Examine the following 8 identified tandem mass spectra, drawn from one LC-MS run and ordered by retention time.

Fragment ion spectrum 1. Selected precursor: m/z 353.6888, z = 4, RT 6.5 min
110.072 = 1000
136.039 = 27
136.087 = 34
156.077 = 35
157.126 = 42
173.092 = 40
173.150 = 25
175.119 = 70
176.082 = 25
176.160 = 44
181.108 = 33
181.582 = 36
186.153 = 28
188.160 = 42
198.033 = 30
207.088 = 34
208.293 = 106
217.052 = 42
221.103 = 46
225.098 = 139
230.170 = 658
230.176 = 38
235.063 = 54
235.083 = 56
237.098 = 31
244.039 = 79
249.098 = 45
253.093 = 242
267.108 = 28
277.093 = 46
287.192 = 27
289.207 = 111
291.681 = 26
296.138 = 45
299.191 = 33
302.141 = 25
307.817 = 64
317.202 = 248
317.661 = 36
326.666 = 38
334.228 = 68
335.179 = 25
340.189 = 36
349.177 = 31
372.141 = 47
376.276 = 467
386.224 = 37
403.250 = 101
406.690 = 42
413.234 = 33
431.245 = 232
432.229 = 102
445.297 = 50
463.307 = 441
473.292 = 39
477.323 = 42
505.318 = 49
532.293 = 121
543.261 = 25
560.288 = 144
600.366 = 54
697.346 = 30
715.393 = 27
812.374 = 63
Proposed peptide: [TMT6plex]-SNEHDHSK[TMT6plex] (prob. 0.99)
Formula: C53[13C]8H96N16[15N]2O20
Monoisotopic mass: 1410.7257 Da
Precursor mass error: +0.3 ppm
Explained intensity: 72%
Identified fragments: 110.072 immonium H | 230.170 cleaved tag | 376.276 y1 | 463.307 y2 | 317.202 b1 | 253.093 int(HD) | 431.245 b2 | 560.288 b3 | 225.098 int(HS) | 532.293 a3 | 289.207 a1 | 403.250 a2 | 812.374 b5 | 600.366 y3 | 445.297 y2-H2O | 249.098 int(EH-H2O) | 406.690 b5++ | 207.088 int(HS-H2O) | 413.234 b2-H2O | 349.177 b4++ | 697.346 b4 | 267.108 int(EH) | 715.393 y4 | 291.681 y3-H2O++ | 543.261 b3-NH3

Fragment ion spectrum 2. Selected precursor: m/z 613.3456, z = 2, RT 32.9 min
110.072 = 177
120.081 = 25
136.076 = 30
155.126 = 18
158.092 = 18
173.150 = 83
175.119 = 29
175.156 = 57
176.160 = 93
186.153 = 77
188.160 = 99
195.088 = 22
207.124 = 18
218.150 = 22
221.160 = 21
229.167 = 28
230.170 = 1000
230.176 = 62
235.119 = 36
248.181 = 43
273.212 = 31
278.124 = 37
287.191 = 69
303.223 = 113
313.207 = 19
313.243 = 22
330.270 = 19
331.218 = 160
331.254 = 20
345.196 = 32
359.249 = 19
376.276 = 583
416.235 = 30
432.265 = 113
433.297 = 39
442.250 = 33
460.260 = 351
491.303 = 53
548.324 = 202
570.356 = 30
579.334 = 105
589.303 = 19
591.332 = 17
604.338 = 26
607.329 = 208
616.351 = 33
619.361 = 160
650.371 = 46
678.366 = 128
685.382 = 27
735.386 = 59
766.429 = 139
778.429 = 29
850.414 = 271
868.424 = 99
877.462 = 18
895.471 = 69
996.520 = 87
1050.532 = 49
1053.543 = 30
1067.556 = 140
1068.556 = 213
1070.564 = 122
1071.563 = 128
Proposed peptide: [TMT6plex]-TEFAGDK[TMT6plex] (prob. 0.99)
Formula: C49[13C]8H90N10[15N]2O17
Monoisotopic mass: 1224.6756 Da
Precursor mass error: +0.9 ppm
Explained intensity: 63%
Identified fragments: 230.170 cleaved tag | 376.276 y1 | 460.260 b2 | 850.414 b6 | 607.329 b3 | 548.324 y3 | 619.361 y4 | 331.218 b1 | 766.429 y5 | 678.366 b4 | 432.265 a2 | 303.223 a1 | 579.334 a3 | 895.471 y6 | 735.386 b5 | 491.303 y2 | 650.371 a4 | 442.250 b2-H2O | 604.338 parent-H2O++ | 120.081 immonium F | 359.249 y1-NH3 | 877.462 y6-H2O

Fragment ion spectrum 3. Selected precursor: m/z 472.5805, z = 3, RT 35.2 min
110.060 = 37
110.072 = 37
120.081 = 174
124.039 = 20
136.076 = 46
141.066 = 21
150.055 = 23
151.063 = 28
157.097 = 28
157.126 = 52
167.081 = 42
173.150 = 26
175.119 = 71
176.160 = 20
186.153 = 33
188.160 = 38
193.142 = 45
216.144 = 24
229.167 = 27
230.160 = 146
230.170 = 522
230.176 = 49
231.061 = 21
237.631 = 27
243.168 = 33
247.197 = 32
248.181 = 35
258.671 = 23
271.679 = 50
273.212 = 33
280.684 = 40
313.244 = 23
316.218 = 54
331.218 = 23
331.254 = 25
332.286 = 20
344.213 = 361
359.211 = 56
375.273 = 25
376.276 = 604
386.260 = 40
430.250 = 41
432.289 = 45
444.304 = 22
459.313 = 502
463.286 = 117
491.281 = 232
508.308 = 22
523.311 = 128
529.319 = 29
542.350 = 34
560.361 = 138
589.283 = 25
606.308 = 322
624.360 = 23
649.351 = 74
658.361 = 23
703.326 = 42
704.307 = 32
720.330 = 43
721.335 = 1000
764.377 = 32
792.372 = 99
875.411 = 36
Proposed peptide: [TMT6plex]-NFDDATM[Oxidation]K[TMT6plex] (prob. 0.99)
Formula: C55[13C]8H100N12[15N]2O20S
Monoisotopic mass: 1414.7168 Da
Precursor mass error: +2.0 ppm
Explained intensity: 73%
Identified fragments: 721.335 b4 | 376.276 y1 | 230.170 cleaved tag | 459.313 y2-CH4SO | 344.213 b1 | 606.308 b3 | 491.281 b2 | 120.081 immonium F | 560.361 y3-CH4SO | 523.311 y2 | 463.286 a2 | 792.372 b5 | 316.218 a1 | 703.326 b4-H2O | 875.411 b6-H2O | 764.377 a5 | 704.307 b4-NH3 | 589.283 b3-NH3 | 624.360 y3 | 231.061 int(DD)

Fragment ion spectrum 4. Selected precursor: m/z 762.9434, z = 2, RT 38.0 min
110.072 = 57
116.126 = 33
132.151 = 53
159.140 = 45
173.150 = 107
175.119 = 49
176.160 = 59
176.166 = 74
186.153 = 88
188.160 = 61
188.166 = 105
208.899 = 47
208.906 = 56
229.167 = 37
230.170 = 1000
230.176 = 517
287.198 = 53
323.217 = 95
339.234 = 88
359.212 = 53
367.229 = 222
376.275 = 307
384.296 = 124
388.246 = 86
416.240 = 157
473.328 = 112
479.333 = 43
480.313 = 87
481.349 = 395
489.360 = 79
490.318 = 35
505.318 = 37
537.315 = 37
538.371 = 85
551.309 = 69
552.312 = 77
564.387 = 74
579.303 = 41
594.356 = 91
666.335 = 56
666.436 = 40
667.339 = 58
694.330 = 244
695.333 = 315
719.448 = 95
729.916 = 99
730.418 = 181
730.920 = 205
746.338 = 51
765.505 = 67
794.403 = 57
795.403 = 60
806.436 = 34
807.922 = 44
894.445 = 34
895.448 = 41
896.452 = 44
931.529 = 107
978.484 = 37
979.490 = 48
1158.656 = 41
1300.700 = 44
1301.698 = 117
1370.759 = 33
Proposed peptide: [TMT6plex]-HLNPDTELK[TMT6plex] (prob. 0.99)
Formula: C62[13C]8H115N15[15N]2O20
Monoisotopic mass: 1523.8713 Da
Precursor mass error: +0.6 ppm
Explained intensity: 32%
Identified fragments: 230.170 cleaved tag | 376.275 y1 | 367.229 b1 | 931.529 y6 | 719.448 y4 | 594.356 b3 | 339.234 a1 | 480.313 b2 | 489.360 y2 | 110.072 immonium H | 1158.656 y8 | 806.436 b5

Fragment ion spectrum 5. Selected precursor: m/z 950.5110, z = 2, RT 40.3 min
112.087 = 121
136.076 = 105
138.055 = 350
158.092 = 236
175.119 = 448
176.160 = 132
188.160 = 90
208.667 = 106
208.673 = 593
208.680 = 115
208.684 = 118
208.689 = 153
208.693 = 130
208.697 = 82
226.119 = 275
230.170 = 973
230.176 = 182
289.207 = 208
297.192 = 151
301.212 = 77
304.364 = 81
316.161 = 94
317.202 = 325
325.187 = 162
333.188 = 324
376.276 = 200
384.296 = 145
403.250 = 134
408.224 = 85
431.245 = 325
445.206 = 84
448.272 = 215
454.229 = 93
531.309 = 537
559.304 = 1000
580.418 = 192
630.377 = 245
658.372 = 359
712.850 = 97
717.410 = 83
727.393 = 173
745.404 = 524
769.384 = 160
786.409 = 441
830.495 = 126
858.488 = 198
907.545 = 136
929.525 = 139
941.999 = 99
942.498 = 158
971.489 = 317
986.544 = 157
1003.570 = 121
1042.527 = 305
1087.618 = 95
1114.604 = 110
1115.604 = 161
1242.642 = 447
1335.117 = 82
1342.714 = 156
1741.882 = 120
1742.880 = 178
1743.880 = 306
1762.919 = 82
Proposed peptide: [TMT6plex]-SNQVSIAGQPAGVESAR (prob. 0.99)
Formula: C76[13C]4H135N24[15N]O28
Monoisotopic mass: 1899.0013 Da
Precursor mass error: +3.2 ppm
Explained intensity: 66%
Identified fragments: 559.304 b3 | 230.170 cleaved tag | 531.309 a3 | 745.404 b5 | 175.119 y1 | 1242.642 y13 | 786.409 y8 | 658.372 b4 | 317.202 b1 | 431.245 b2 | 333.188 y3 | 971.489 y10 | 1042.527 y11 | 226.119 int(QP) | 630.377 a4 | 158.092 y1-NH3 | 289.207 a1 | 858.488 b6 | 727.393 b5-H2O | 325.187 int(PAGV) | 769.384 y8-NH3 | 942.498 parent-NH3++ iso1 | 986.544 b8 | 929.525 b7 | 403.250 a2 | 830.495 a6 | 112.087 immonium R-NH3 | 1114.604 b9 | 941.999 parent-NH3++ | 316.161 y3-NH3 | 454.229 int(PAGVE) | 445.206 y4-NH3 | 717.410 a5

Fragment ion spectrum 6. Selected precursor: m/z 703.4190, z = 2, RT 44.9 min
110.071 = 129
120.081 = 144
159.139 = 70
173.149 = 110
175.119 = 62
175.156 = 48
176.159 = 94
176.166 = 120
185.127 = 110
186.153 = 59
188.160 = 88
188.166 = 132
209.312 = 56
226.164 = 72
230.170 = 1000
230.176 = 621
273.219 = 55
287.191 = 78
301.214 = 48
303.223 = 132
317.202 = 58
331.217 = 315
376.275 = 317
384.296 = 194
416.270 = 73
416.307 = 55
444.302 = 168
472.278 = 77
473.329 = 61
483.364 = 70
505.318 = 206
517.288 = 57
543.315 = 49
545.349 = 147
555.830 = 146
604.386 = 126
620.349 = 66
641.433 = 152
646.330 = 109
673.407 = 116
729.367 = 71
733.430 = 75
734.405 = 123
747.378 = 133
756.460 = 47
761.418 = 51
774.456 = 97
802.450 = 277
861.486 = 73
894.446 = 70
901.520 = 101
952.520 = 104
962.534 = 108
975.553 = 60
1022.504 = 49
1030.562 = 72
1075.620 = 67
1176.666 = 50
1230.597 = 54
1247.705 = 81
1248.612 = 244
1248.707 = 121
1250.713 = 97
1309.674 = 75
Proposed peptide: [TMT6plex]-TLTQEVEK[TMT6plex] (prob. 0.99)
Formula: C56[13C]8H110N12[15N]2O20
Monoisotopic mass: 1404.8230 Da
Precursor mass error: +0.3 ppm
Explained intensity: 43%
Identified fragments: 230.170 cleaved tag | 376.275 y1 | 331.217 b1 | 802.450 b5 | 505.318 y2 | 444.302 b2 | 545.349 b3 | 303.223 a1 | 604.386 y3 | 673.407 b4 | 962.534 y6 | 901.520 b6 | 774.456 a5 | 733.430 y4 | 861.486 y5 | 1030.562 b7 | 1075.620 y7 | 416.307 a2

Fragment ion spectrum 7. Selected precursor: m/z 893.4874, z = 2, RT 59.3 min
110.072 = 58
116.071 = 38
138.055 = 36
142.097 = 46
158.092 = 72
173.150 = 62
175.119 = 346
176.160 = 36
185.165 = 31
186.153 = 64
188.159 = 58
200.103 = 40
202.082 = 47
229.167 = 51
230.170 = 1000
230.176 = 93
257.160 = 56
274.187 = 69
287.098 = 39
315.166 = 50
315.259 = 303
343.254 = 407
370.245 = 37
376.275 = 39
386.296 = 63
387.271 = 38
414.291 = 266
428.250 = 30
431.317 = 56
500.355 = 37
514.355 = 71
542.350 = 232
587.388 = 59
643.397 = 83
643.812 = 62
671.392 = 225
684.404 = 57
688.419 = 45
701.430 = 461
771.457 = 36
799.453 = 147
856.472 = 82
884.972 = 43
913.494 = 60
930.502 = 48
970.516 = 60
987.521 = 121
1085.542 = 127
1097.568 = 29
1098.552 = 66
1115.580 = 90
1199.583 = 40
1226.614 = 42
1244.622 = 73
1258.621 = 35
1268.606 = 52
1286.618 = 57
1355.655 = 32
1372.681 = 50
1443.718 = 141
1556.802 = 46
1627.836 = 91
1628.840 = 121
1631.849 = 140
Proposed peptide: [TMT6plex]-LAQEQGGGDNSLLVR (prob. 0.99)
Formula: C72[13C]4H129N22[15N]O26
Monoisotopic mass: 1784.9584 Da
Precursor mass error: +1.1 ppm
Explained intensity: 82%
Identified fragments: 230.170 cleaved tag | 701.430 y6 | 343.254 b1 | 175.119 y1 | 315.259 a1 | 414.291 b2 | 542.350 b3 | 671.392 b4 | 799.453 b5 | 1443.718 y14 | 1085.542 b9 | 987.521 y10 | 1115.580 y11 | 643.397 a4 | 856.472 b6 | 1244.622 y12 | 158.092 y1-NH3 | 514.355 a3 | 274.187 y2 | 1098.552 y11-NH3 | 386.296 a2 | 913.494 b7 | 970.516 b8 | 587.388 y5 | 1286.618 b11 | 684.404 y6-NH3 | 257.160 y2-NH3 | 1268.606 b11-H2O | 315.166 int(NSL) | 1372.681 y13 | 930.502 y9 | 202.082 int(NS) | 884.972 parent-NH3++ | 1226.614 y12-H2O | 200.103 int(AQ) | 1199.583 b10 | 287.098 int(GDN) | 387.271 y3 | 370.245 y3-NH3 | 500.355 y4 | 771.457 a5 | 1258.621 a11 | 1355.655 y13-NH3 | 428.250 int(NSLL) | 1097.568 y11-H2O

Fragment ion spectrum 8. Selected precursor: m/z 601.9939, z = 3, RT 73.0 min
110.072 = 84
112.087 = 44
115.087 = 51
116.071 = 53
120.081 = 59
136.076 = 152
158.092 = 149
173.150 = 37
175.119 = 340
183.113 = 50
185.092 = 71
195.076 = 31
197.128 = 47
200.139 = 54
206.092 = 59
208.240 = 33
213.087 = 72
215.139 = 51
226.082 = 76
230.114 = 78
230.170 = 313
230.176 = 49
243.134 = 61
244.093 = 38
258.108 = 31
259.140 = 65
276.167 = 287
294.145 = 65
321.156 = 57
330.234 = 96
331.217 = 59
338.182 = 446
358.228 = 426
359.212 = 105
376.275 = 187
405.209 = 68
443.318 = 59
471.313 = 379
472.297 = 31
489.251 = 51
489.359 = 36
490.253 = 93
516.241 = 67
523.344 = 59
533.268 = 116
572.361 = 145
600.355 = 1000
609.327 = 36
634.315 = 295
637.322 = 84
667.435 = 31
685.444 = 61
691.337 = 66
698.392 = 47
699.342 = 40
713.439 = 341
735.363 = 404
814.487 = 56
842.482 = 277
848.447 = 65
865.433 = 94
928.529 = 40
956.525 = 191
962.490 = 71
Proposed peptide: [TMT6plex]-QLELENLTTQETR (prob. 0.99)
Formula: C73[13C]4H131N20[15N]O28
Monoisotopic mass: 1802.9577 Da
Precursor mass error: +1.2 ppm
Explained intensity: 70%
Identified fragments: 600.355 b3 | 358.228 b1 | 735.363 y6 | 471.313 b2 | 713.439 b4 | 175.119 y1 | 230.170 cleaved tag | 634.315 y5 | 276.167 y2 | 842.482 b5 | 956.525 b6 | 158.092 y1-NH3 | 572.361 a3 | 533.268 y4 | 330.234 a1 | 230.114 int(TQ) | 226.082 int(EN-H2O) | 962.490 y8 | 405.209 y3 | 516.241 y4-NH3 | 848.447 y7 | 259.140 y2-NH3 | 685.444 a4 | 243.134 int(LE) | 443.318 a2 | 814.487 a5 | 215.139 int(LT) | 197.128 int(LT-H2O) | 112.087 immonium R-NH3 | 928.529 a6 | 244.093 int(EN) | 258.108 int(QE)

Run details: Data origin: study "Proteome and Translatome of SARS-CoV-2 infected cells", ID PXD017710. The sample analysed here came from Homo sapiens. Experimental condition: run type: fraction series; material: cells; fraction: 3. The protease here was trypsin. For these measurements the instrument was Q Exactive HF and fragmentation was done by HCD.